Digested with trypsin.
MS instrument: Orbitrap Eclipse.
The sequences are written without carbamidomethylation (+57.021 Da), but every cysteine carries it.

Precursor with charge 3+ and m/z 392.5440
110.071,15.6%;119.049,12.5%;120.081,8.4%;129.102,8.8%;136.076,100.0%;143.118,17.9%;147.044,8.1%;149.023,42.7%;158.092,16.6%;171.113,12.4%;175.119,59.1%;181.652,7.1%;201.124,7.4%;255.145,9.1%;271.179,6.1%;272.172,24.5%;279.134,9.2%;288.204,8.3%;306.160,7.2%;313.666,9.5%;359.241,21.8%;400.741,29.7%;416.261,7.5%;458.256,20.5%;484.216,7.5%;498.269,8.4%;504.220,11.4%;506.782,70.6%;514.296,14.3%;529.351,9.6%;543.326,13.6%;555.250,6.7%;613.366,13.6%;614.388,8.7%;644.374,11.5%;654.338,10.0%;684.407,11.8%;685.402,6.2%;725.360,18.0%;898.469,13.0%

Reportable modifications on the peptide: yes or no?
None.

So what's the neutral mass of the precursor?
Result 1174.610 Da; calc: (m/z − 1.00728) × 3.

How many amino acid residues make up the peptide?
It has 10 residues.

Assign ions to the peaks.
* 175.12 = y1
* 288.20 = y2
* 359.24 = y3
* 529.35 = y5
* 644.37 = y6
* 400.74 = y7++
* 458.26 = y8++
* 506.78 = y9++
* 158.09 = y1-NH3
* 271.18 = y2-NH3
* 898.47 = y8-NH3
* 498.27 = y9-NH3++
* 143.12 = int(AV-CO)
* 171.11 = int(AV)
* 484.22 = int(PDRD)
* 555.25 = int(PDRDA)
* 136.08 = imm(Y)

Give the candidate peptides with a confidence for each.
YPDRDAVALR
Estimated probability: 99%
Competing matches: none in contention

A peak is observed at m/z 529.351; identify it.
m/z 529.351, ion y5, the last 5 residues (AVALR), charge 1+.

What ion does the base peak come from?
The peak at m/z 136.076 belongs to imm(Y), i.e. the immonium ion of tyrosine.

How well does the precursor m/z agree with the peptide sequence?
Theoretical m/z = 392.5438, thus error = +0.6 ppm.

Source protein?
Histidinol-phosphate aminotransferase (hisC, P9WML7), residues 67 to 76.